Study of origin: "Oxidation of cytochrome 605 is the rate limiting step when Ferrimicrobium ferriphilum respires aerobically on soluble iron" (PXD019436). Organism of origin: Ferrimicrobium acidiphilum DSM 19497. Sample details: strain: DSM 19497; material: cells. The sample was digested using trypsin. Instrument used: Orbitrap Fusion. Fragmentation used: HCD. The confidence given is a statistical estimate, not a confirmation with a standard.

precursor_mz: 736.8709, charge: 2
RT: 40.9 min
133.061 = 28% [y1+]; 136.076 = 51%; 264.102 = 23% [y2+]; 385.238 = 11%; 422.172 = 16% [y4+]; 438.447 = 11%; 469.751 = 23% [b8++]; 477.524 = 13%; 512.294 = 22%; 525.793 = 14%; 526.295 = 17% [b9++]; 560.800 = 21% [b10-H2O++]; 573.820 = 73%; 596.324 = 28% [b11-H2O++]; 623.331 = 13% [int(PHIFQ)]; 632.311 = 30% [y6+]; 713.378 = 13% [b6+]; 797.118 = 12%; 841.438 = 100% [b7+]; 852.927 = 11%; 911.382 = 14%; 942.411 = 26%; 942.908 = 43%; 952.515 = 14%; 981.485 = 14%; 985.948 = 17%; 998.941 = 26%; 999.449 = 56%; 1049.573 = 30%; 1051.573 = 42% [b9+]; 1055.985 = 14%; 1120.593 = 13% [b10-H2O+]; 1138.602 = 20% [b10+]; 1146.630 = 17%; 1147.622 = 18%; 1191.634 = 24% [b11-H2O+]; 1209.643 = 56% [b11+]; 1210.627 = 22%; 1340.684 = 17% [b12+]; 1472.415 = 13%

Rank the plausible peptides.
AFPHIFQPLSAMN
Reliability: 0.99
Also possible: none found

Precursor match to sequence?
Expected m/z 736.8714; deviation -0.7 ppm.